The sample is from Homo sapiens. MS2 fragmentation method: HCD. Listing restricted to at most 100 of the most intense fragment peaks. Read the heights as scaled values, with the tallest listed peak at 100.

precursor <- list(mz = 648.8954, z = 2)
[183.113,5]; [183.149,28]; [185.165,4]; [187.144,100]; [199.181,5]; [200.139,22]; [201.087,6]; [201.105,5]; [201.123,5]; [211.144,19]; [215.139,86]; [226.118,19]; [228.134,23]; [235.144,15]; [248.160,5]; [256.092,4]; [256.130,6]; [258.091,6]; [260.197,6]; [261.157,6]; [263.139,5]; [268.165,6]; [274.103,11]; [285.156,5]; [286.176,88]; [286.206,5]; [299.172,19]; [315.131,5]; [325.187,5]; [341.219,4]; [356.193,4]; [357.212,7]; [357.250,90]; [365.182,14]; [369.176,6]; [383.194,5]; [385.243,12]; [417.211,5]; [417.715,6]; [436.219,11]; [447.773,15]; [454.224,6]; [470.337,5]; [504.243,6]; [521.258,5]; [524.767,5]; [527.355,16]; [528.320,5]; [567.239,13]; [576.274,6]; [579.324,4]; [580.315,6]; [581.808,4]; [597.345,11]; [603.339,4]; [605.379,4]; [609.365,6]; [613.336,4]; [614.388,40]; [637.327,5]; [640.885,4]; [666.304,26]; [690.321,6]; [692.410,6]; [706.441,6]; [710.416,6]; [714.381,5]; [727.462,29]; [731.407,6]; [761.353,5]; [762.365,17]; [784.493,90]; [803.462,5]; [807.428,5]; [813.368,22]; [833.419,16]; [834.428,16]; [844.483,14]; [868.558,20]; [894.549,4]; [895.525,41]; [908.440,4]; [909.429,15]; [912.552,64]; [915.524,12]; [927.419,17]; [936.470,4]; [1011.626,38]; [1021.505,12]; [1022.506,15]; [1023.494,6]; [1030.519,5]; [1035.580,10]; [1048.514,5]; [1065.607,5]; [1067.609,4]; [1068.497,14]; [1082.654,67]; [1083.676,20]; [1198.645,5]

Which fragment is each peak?
183.113 is internal IS-H2O, 183.149 is internal LP-CO, 187.144 is a2, 200.139 is internal VQ-CO, 201.123 is internal IS, 211.144 is internal LP, 215.139 is b2, 228.134 is internal VQ, 260.197 is y2, 268.165 is b3-H2O, 285.156 is internal VQG, 286.176 is b3, 299.172 is internal AVQ, 356.193 is internal AVQG, 357.250 is y3, 385.243 is b4, 447.773 is y9-H2O++, 470.337 is y4, 527.355 is y5, 614.388 is y6, 784.493 is y8, 894.549 is y9-H2O, 895.525 is y9-NH3, 912.552 is y9, 1011.626 is y10, 1082.654 is y11

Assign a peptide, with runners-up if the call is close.
TLAVQGISGLPLK (secure, 99%)

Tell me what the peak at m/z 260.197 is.
It is y2 at m/z 260.197: the last 2 residues (LK), charge 1+.